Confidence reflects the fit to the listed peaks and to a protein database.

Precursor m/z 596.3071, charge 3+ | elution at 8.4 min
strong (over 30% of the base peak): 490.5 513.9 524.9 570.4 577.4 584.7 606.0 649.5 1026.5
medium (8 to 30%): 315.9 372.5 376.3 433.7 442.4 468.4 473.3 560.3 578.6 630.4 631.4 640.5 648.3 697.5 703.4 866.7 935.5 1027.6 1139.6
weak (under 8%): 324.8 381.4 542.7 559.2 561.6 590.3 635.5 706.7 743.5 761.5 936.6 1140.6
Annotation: b8^2+ (606.0), y3 (577.4), b7^2+ (570.4), b9^2+ (649.5), y2 (490.5), b6^2+ (513.9), b6 (1026.5), y4 (648.3), y1 (376.3), a3 or y3-NH3 (560.3), y4-H2O (630.4), b5 (866.7), b5^2+ (433.7), b7 (1139.6), b2-NH3 (442.4), y5-H2O^2+ (372.5), b6 isotope (1027.6), b10-H2O^2+ (697.5), b9-H2O^2+ (640.5), y2-NH3 (473.3), b4 (703.4), prec-H2O^3+ (590.3), y5 (761.5), y5-H2O (743.5), y5^2+ (381.4), b7 isotope (1140.6), y4^2+ (324.8), y7^2+ (542.7)
Putative peptide: [+229.1629]-QTEDYC[+57.0215]LASNK[+229.1629], probability 99%
Mods: a TMT 6/10/11-plex tag on the N-terminus, carbamidomethylation on C6 and a TMT 6/10/11-plex tag on K11
Theoretical neutral mass: 1785.8973 Da
Matched intensity: 73%
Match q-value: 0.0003
Protein match: Kunitz-type protease inhibitor 1 (SPINT1, O43278)
Taxon: Homo sapiens
Neutral mass: 1785.899 Da
Stretches of unproven order: Q1-D4

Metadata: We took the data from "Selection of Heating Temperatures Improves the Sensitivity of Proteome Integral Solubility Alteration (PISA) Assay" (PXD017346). The sample originates from Homo sapiens. The digesting enzyme was trypsin. The measurements used Orbitrap Fusion as the mass spectrometer and CID for fragmentation. Low-resolution MS/MS; allow 0.5 m/z on fragment masses.